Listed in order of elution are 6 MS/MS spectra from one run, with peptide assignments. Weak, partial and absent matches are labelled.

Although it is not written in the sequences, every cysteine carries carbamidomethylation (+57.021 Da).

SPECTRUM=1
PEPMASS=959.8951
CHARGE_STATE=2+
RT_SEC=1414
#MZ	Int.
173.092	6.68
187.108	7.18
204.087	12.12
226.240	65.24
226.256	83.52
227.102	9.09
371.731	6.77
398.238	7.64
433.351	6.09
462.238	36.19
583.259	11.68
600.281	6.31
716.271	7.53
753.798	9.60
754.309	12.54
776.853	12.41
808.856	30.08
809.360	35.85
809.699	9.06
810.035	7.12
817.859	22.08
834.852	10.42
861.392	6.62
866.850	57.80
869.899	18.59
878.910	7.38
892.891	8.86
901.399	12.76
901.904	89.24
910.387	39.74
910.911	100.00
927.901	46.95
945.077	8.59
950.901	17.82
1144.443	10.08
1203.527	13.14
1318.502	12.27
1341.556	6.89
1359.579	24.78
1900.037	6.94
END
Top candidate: VSPETSSSHYQSS[Phospho]PM[Oxidation]AK
How sure: fairly confident, 85%
Residues the ladder does not order: V1-S2, P3-E4, T5-S6, H9-Q11, S12-S13, P14-K17
Marked peaks:
187.108	b2+
398.238	y4-CH4SO+
462.238	y4+
716.271	y6+
753.798	y13++
817.859	y15-H3PO4++
834.852	y15-CH4SO++
866.850	y15++
910.911	prec-H3PO4++
927.901	prec-CH4SO++
950.901	prec-H2O++
1144.443	y9+
1203.527	b11+
1318.502	y11+
1359.579	b13-H3PO4+

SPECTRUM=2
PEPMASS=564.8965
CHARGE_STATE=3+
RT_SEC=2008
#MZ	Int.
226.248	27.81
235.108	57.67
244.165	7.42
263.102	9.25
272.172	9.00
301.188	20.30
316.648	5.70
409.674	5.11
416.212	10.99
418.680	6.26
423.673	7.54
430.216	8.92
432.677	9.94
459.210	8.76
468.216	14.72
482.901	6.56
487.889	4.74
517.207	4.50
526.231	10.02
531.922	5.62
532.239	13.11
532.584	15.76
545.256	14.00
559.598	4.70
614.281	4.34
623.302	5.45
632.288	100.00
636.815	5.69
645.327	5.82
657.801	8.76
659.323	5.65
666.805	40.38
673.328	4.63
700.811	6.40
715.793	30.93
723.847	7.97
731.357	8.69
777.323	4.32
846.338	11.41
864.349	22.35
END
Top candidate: DFSRS[Phospho]DSSVSEDGPK
How sure: tentative, 40%
Other possibilities: DFSRSDS[Phospho]SVSEDGPK - doubtful, 35%; DFS[Phospho]RSDSSVSEDGPK - doubtful, 10%; DFSRSDSS[Phospho]VSEDGPK - doubtful, 10%
Positional isomers that this scan does not fully resolve.
Marked peaks (top candidate):
235.108	a2+
244.165	y2+
263.102	b2+
301.188	y3+
316.648	y6++
416.212	y4+
432.677	b8-H3PO4++
532.239	prec-H3PO4+++
545.256	y5+
614.281	y6-H2O+
632.288	y6+
666.805	y13-H3PO4++
715.793	y13++
731.357	y7+
777.323	b7-H3PO4+
864.349	b8-H3PO4+

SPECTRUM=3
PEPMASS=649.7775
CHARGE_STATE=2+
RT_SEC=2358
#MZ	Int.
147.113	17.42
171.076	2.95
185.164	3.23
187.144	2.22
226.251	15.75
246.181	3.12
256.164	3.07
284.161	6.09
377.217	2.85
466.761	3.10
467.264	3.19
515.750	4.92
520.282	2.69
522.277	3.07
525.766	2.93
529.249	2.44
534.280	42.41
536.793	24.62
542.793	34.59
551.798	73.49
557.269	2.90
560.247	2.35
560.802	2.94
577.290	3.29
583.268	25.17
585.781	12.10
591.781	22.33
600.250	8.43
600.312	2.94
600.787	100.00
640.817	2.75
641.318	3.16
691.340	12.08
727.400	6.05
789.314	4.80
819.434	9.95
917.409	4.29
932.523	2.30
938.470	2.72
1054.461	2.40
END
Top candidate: ST[Phospho]LKNDS[Phospho]FVK
How sure: leaning, 75%
Other possibilities: S[Phospho]TLKNDS[Phospho]FVK - doubtful, 20%
Positional isomers that this scan does not fully resolve.
Marked peaks (top candidate):
147.113	y1+
171.076	b2-H3PO4+
246.181	y2+
284.161	b3-H3PO4+
466.761	y8-H3PO4++
467.264	y8-H3PO4++ M+1
515.750	y8++
557.269	y9-H3PO4++
560.247	y4+
577.290	y5-H3PO4+
600.787	prec-H3PO4++
641.318	b6-H3PO4+
691.340	y6-H3PO4+
789.314	y6+
819.434	y7-H3PO4+
917.409	y7+
932.523	y8-H3PO4+
1054.461	b9-H3PO4+

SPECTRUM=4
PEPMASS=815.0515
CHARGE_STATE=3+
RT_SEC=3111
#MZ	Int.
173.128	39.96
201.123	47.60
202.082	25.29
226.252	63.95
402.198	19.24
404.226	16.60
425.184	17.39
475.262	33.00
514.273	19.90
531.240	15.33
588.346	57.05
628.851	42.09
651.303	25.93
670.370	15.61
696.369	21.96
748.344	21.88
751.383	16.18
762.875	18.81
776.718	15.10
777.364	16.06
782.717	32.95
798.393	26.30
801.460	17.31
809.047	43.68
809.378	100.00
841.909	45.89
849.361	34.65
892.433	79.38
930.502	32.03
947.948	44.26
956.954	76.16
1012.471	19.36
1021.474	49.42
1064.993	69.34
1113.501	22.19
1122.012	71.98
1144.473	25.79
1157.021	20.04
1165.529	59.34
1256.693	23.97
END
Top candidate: LSNSEETSAST[Phospho]PTKENVIASAAR
How sure: fairly confident, 90%
Other possibilities: LSNSEETSAS[Phospho]TPTKENVIASAAR - doubtful, 5%
Positional isomers that this scan does not fully resolve.
Residues the ladder does not order: S10-T11, P12-K14, N16-V17, S20-R23
Marked peaks (top candidate):
173.128	a2+
201.123	b2+
202.082	internal SN
402.198	b4+
404.226	y4+
475.262	y5+
531.240	b5+
588.346	y6+
628.851	y12++
670.370	y13-H3PO4++
748.344	y21+++
762.875	y14++
798.393	y15++
801.460	y8+
809.047	prec-H2O+++
809.378	prec-NH3+++
841.909	y16++
892.433	y17++
930.502	y9+
947.948	y18-H2O++
956.954	y18++
1012.471	y19-H2O++
1021.474	y19++
1064.993	y20++
1113.501	y21-NH3++
1122.012	y21++
1157.021	y22-NH3++
1165.529	y22++
1256.693	y12+

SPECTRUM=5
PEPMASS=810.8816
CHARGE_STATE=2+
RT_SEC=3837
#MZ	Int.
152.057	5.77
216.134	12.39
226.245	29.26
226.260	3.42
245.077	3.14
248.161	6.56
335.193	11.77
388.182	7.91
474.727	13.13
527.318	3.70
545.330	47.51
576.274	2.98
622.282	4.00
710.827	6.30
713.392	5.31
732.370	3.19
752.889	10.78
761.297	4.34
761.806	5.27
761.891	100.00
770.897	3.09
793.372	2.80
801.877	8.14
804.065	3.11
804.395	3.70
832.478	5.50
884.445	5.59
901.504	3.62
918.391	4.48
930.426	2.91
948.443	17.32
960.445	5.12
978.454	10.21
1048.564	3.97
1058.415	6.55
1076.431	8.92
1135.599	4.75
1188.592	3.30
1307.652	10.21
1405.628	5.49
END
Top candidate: SKGDSFS[Phospho]SSIPLSTK
How sure: fairly confident, 90%
Residues the ladder does not order: S1-K2, G3-D4, S5-F6, S8-I10, P11-L12, T14-K15
Marked peaks:
216.134	b2+
248.161	y2+
335.193	y3+
388.182	b4+
527.318	y5-H2O+
545.330	y5+
622.282	b6+
761.891	prec-H3PO4++
801.877	prec-H2O++
832.478	y8+
901.504	y9-H3PO4+
978.454	b10-H3PO4+
1048.564	y10-H3PO4+
1058.415	b10-H2O+
1076.431	b10+
1135.599	y11-H3PO4+
1188.592	b12-H3PO4+
1307.652	y13-H3PO4+
1405.628	y13+

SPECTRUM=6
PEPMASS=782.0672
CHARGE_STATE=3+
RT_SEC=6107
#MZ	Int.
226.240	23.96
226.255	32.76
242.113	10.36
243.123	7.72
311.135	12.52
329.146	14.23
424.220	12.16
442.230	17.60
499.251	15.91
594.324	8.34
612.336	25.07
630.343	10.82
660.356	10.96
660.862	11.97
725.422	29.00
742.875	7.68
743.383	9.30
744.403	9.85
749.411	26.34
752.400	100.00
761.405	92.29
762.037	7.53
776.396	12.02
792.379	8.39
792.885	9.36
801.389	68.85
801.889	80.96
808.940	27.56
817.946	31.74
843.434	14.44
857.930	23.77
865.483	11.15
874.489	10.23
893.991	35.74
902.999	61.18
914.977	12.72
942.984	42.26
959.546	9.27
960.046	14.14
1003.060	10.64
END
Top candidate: SATSLGLLPSPS[Phospho]ISDRPEIPAR
How sure: doubtful, 30%
Other possibilities: SATSLGLLPSPSIS[Phospho]DRPEIPAR - doubtful, 25%; SATSLGLLPS[Phospho]PSISDRPEIPAR - doubtful, 5%
Positional isomers that this scan does not fully resolve.
Marked peaks (top candidate):
242.113	b3-H2O+
329.146	b4-H2O+
442.230	b5-H2O+
499.251	b6-H2O+
612.336	b7-H2O+
630.343	b7+
660.356	y12-H3PO4++
660.862	y12-H3PO4++ M+1
725.422	b8-H2O+
749.411	prec-H3PO4+++
752.400	y14-H3PO4++
776.396	prec-NH3+++
792.379	y14-H2O++
792.885	y14-NH3++
801.389	y14++
801.889	y14++ M+1
808.940	y15-H3PO4++
857.930	y15++
865.483	y16-H3PO4++
893.991	y17-H3PO4++
942.984	y17++

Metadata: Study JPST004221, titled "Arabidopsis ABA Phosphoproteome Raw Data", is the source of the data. The sample was taken from Arabidopsis thaliana. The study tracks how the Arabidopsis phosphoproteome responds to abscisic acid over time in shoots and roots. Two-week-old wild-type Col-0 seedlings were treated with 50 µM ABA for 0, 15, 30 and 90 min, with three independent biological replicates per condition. Recorded for this sample: strain: Col-0; genotype: wild type; material: root; treatment: abscisic acid (ABA); dose: 50 µM; time: 0 min; extract: phosphopeptide enrichment (HAMMOC). The peptides come from proteins digested with trypsin. Acquisition details: instrument Q Exactive, fragmentation HCD.